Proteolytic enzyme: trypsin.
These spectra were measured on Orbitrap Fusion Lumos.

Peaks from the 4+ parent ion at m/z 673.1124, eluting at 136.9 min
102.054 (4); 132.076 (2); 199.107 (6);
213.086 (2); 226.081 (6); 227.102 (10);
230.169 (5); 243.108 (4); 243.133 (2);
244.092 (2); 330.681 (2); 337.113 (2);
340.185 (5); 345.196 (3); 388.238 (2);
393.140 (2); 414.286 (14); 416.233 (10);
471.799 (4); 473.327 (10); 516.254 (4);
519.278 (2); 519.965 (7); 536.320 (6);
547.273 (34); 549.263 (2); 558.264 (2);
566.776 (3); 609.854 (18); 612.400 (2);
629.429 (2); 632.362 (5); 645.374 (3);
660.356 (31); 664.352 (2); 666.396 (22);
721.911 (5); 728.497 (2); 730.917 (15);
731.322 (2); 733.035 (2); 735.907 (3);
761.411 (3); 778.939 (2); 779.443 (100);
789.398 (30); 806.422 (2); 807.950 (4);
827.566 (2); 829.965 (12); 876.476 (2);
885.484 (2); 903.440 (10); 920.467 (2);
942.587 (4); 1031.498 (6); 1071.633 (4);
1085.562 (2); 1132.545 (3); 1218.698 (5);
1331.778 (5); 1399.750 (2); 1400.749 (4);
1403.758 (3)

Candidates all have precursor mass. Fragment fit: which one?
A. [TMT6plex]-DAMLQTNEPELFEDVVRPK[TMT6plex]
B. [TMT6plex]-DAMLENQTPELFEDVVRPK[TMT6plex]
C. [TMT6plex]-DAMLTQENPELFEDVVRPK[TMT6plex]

Answer: B ([TMT6plex]-DAMLENQTPELFEDVVRPK[TMT6plex]).

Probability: 0.99
Marked peaks: 779.44 is y11(2+); 547.27 is b3; 660.36 is b4; 789.40 is b5; 666.40 is y9(2+); 609.85 is y8(2+); 730.92 is y10(2+); 414.29 is y5(2+); 829.97 is y12(2+); 416.23 is b2; 903.44 is b6; 227.10 is internal-PE; 473.33 is y2; 519.97 is y11(3+); 536.32 is y7(2+); 226.08 is internal-EN-H2O; 199.11 is internal-TP; 1031.50 is b7; 1218.70 is y8; 340.19 is internal-PEL; 632.36 is a4; 1331.78 is y9; 230.17 is tag ion; 721.91 is y10-H2O(2+); 102.05 is immonium E; 471.80 is y6(2+); 243.11 is internal-NQ; 1071.63 is y7; 942.59 is y6; 345.20 is b1; 1132.55 is b8; 612.40 is y3-NH3; 629.43 is y3; 519.28 is a3; 243.13 is internal-LE; 728.50 is y4; 885.48 is y13-NH3(2+); 244.09 is internal-EN; 827.57 is y5; 731.32 is internal-PELFED; 388.24 is a2